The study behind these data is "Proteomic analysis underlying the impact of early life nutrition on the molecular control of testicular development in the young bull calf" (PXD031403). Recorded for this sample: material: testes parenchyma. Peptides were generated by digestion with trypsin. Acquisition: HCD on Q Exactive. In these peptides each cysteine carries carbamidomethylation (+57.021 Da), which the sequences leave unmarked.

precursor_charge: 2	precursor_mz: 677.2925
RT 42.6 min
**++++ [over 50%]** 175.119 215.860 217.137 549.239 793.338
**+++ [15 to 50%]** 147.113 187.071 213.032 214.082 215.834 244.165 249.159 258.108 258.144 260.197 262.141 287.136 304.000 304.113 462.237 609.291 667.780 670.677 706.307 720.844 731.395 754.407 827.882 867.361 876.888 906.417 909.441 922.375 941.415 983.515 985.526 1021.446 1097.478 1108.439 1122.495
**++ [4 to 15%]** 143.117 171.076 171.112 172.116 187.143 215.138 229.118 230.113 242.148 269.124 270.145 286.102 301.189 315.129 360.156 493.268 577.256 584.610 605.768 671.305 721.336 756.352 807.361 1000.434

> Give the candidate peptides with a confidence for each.
GSSTDISEDWEK
Certainty: firm, 99%
Other possibilities: n/a

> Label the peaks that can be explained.
147.113: y1; 214.082: b3-H2O; 258.144: y2-H2O; 286.102: STD-H2O internal; 304.113: STD internal; 315.129: b4-H2O; 462.237: y3; 577.256: y4; 706.307: y5; 793.338: y6; 906.417: y7; 1021.446: y8; 1122.495: y9

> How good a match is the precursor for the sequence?
Calculated m/z 677.2939 implies an error of -2.0 ppm.

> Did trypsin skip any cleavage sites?
Count: 0.